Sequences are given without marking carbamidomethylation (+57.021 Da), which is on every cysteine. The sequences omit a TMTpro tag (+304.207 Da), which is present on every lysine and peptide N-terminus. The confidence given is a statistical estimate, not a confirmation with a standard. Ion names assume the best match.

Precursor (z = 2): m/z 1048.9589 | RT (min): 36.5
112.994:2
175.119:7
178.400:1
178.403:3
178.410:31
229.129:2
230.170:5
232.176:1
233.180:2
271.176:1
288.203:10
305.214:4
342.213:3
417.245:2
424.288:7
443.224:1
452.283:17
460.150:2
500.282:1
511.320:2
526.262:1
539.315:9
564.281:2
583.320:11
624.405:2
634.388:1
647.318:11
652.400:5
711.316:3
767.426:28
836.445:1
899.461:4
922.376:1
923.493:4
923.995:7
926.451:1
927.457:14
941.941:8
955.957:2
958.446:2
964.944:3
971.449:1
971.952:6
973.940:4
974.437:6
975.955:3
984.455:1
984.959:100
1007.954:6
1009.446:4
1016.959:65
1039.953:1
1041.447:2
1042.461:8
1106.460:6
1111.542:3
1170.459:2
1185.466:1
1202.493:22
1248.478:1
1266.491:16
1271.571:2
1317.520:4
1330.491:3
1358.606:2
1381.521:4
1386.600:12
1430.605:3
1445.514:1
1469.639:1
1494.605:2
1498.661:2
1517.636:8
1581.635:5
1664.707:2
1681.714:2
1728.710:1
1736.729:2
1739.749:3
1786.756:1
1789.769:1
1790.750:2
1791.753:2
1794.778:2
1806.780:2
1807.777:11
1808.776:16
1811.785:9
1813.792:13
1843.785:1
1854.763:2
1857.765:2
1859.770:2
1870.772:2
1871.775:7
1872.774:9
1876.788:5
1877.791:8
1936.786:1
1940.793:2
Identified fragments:
175.119 y1 +R
288.203 y2 +L
417.245 y3 +E
564.281 y4 +M[Oxidation]
711.316 y5 +M[Oxidation]
1170.459 y9
1330.491 y10 +C
1445.514 y11 +D
452.283 b1 +F
539.315 b2 +S
652.400 b3 +L
767.426 b4 +D
927.457 b5 +C
1111.542 b7 +PS
1271.571 b8 +C
1386.600 b9 +D
271.176 y2-NH3
500.282 y4-CH4SO
647.318 y5-CH4SO
922.376 y7-CH4SO
1106.460 y9-CH4SO
1266.491 y10-CH4SO
1381.521 y11-CH4SO
1494.605 y12-CH4SO
1581.635 y13-CH4SO
634.388 b3-H2O
1469.639 b10-CH4SO
424.288 a1
511.320 a2
624.405 a3
899.461 a5
1358.606 a9
1016.959 parent-CH4SO 2+
1039.953 parent-H2O 2+
460.150 int. DCPS
305.214 intact tag
Ranked matches:
- FSLDCPSCDM[Oxidation]M[Oxidation]ELR [confident]
Modified residues: oxidation on M10 and oxidation on M11
Error: +1.2 ppm
Explained intensity: 40%
Bonds covered: 12 of 13
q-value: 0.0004
Protein match: Cell division cycle and apoptosis regulator protein 1 (CCAR1, Q8IX12)
Position in protein: 369-382
Neutral mass: 2095.903 Da

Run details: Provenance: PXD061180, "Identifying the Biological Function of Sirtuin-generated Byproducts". Species sampled: Homo sapiens. Experimental condition: strain: HCT116; material: cell lysate; extract: soluble fraction after 48-58 °C heat gradient; multiplexed treatments: water control, O-acetyl-ADP-ribose, ADP-ribose, nicotinamide, NAD, AMP (1 mM each). Peptides were generated by digestion with trypsin. Tandem mass spectra were obtained on Orbitrap Fusion Lumos by means of HCD fragmentation.